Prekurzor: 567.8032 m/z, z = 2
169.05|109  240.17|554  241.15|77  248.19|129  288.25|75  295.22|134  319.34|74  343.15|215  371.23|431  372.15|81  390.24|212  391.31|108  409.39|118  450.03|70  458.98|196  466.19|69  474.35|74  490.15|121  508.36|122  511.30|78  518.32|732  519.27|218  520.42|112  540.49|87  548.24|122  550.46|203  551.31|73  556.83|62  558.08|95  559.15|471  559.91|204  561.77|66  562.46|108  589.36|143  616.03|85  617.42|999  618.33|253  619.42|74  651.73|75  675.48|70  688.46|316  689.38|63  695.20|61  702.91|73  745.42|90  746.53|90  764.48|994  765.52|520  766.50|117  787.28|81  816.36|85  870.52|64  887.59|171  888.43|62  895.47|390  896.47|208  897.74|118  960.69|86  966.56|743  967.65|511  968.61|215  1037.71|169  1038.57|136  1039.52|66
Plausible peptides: {"PAAMFVQAATK": "99%"}
Calculated mass: 1133.5903 Da
Share of listed intensity explained: 69%
Cleavages seen: 9 of 10
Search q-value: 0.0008
Precursor neutral mass: 1133.592 Da
Labelled peaks:
169.05|109 [b2+]  240.17|554 [b3+]  241.15|77 [n/a]  248.19|129 [y2+]  288.25|75 [n/a]  295.22|134 [n/a]  319.34|74 [y3+]  343.15|215 [a4+]  371.23|431 [b4+]  372.15|81 [b4+ M+1]  390.24|212 [y4+]  391.31|108 [n/a]  409.39|118 [n/a]  450.03|70 [n/a]  458.98|196 [n/a]  466.19|69 [n/a]  474.35|74 [n/a]  490.15|121 [n/a]  508.36|122 [n/a]  511.30|78 [n/a]  518.32|732 [y5+]  519.27|218 [y5+ M+1]  520.42|112 [n/a]  540.49|87 [n/a]  548.24|122 [n/a]  550.46|203 [n/a]  551.31|73 [n/a]  556.83|62 [n/a]  558.08|95 [n/a]  559.15|471 [precursor-H2O++]  559.91|204 [n/a]  561.77|66 [n/a]  562.46|108 [n/a]  589.36|143 [a6+]  616.03|85 [n/a]  617.42|999 [y6+]  618.33|253 [y6+ M+1]  619.42|74 [n/a]  651.73|75 [n/a]  675.48|70 [n/a]  688.46|316 [n/a]  689.38|63 [n/a]  695.20|61 [n/a]  702.91|73 [n/a]  745.42|90 [b7+]  746.53|90 [n/a]  764.48|994 [y7+]  765.52|520 [y7+ M+1]  766.50|117 [n/a]  787.28|81 [n/a]  816.36|85 [b8+]  870.52|64 [b9-NH3+]  887.59|171 [b9+]  888.43|62 [b9+ M+1]  895.47|390 [y8+]  896.47|208 [y8+ M+1]  897.74|118 [n/a]  960.69|86 [n/a]  966.56|743 [y9+]  967.65|511 [y9+ M+1]  968.61|215 [n/a]  1037.71|169 [y10+]  1038.57|136 [y10+ M+1]  1039.52|66 [n/a]

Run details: Organism: Cutibacterium granulosum DSM 20700. Protease used: trypsin. Mass spectrometer: Orbitrap Fusion Lumos. Fragmentation method: CID. MS2 resolution: low (0.5 m/z tolerance).